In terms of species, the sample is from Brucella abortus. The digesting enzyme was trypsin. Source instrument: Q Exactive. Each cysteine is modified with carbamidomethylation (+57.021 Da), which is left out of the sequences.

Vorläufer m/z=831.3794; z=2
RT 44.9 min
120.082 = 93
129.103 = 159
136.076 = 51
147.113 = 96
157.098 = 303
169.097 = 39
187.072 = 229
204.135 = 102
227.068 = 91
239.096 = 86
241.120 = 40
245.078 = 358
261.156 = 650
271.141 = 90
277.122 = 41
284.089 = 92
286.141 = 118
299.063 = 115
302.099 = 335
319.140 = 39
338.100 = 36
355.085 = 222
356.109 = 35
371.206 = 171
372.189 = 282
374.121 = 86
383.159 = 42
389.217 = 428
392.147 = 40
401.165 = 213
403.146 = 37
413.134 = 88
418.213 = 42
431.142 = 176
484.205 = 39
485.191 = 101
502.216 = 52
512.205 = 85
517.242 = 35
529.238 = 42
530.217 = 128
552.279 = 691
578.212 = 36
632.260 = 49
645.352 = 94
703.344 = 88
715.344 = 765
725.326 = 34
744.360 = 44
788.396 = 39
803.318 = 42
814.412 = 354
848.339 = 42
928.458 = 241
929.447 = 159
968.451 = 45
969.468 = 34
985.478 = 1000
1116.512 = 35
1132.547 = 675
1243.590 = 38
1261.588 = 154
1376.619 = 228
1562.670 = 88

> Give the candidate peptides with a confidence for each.
VGEDEFGNVYYQGGK
How sure: 99%

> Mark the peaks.
imm F = 120.082 | a(2) = 129.103 | imm Y = 136.076 | y(1) = 147.113 | b(2) = 157.098 | internal-GE = 187.072 | y(2) = 204.135 | internal-ED-H2O = 227.068 | internal-ED = 245.078 | y(3) = 261.156 | internal-GNV = 271.141 | internal-EF = 277.122 | internal-GED-H2O = 284.089 | b(3) = 286.141 | internal-GED = 302.099 | internal-FGN = 319.140 | internal-EDE-H2O = 356.109 | y(4)-H2O = 371.206 | y(4)-NH3 = 372.189 | internal-EDE = 374.121 | b(4)-H2O = 383.159 | y(4) = 389.217 | internal-DEF = 392.147 | b(4) = 401.165 | internal-FGNV = 418.213 | internal-GEDE = 431.142 | a(5) = 502.216 | b(5)-H2O = 512.205 | b(5) = 530.217 | y(5) = 552.279 | y(6) = 715.344 | y(7) = 814.412 | b(8) = 848.339 | y(8) = 928.458 | y(9)-NH3 = 968.451 | y(9) = 985.478 | y(10) = 1132.547 | y(11)-H2O = 1243.590 | y(11) = 1261.588 | y(12) = 1376.619 | y(14) = 1562.670

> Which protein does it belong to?
NADH:ubiquinone oxidoreductase 17.2 kD subunit (BAB1_0920, Q2YNP7), residues 30 to 44.

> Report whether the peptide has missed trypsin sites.
Missed sites: 0.

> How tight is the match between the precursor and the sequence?
Calculated m/z 831.3757 implies an error of +4.4 ppm.